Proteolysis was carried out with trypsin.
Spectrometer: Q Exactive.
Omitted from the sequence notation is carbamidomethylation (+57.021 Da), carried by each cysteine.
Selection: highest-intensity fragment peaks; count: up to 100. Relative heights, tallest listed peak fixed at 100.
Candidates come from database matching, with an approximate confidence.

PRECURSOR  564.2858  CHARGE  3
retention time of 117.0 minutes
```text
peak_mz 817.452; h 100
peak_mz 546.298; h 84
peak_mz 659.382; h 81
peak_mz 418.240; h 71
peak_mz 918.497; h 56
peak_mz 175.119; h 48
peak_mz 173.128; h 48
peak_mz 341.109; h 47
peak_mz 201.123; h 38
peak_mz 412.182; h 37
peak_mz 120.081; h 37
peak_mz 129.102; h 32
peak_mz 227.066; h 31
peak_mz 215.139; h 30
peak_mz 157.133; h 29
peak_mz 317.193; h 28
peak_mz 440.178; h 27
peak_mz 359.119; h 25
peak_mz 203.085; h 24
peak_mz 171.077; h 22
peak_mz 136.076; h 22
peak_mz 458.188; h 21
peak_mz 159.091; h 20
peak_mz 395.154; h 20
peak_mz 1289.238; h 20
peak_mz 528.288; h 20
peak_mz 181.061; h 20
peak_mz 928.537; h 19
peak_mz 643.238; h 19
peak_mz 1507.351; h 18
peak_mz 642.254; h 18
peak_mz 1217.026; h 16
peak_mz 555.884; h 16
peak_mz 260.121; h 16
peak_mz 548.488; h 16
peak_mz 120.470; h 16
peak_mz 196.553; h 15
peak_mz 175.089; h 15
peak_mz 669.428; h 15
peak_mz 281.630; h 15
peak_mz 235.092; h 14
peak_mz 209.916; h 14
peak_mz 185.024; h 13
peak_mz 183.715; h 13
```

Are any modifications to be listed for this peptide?
None to report.

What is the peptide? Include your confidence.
{"EDNVMAITSALQTAAR": 0.99}

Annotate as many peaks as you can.
175.089 is int. MA-CO | 175.119 is y1 | 203.085 is int. MA | 215.139 is int. IT | 227.066 is b2-H2O | 317.193 is y3 | 341.109 is b3-H2O | 359.119 is b3 | 418.240 is y4 | 440.178 is b4-H2O | 458.188 is b4 | 528.288 is y5-H2O | 546.298 is y5 | 642.254 is b6-H2O | 643.238 is b6-NH3 | 659.382 is y6 | 817.452 is y8 | 918.497 is y9

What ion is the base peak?
It is y8 at m/z 817.452: the last 8 residues (SALQTAAR), charge 1+.

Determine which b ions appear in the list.
b3 and b4.

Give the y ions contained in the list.
y1, y3, y4, y5, y6, y8 and y9.